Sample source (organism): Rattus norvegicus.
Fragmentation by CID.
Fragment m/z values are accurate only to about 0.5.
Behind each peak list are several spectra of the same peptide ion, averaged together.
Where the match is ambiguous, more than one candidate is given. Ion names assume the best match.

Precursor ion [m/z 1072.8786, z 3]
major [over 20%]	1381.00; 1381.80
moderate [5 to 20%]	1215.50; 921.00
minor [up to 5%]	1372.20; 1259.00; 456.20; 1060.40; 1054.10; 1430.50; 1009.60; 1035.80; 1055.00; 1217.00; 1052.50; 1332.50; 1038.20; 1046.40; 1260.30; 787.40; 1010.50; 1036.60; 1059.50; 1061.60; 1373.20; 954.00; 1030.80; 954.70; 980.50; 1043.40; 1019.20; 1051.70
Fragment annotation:
m/z 1060.40: y9
m/z 1215.50: y22++
m/z 1259.00: y23++ +S
m/z 1332.50: y24++ +F
m/z 1381.00: y25++ +P
m/z 1430.50: y26++ +V
m/z 456.20: b5
m/z 1035.80: b20++
m/z 1372.20: y25-H2O++
m/z 1061.60: y9 isotope
Best candidate: VGAEVPFSPGLYANQAEILLSNHYPSSEVK 90%
Formula: C146H222N36O46; From protein: Nuclear pore membrane glycoprotein 210 (Nup210, P11654); Protein's organism: Rattus norvegicus; Order not shown by the fragments: V1-E4, P9-L20, N22-K30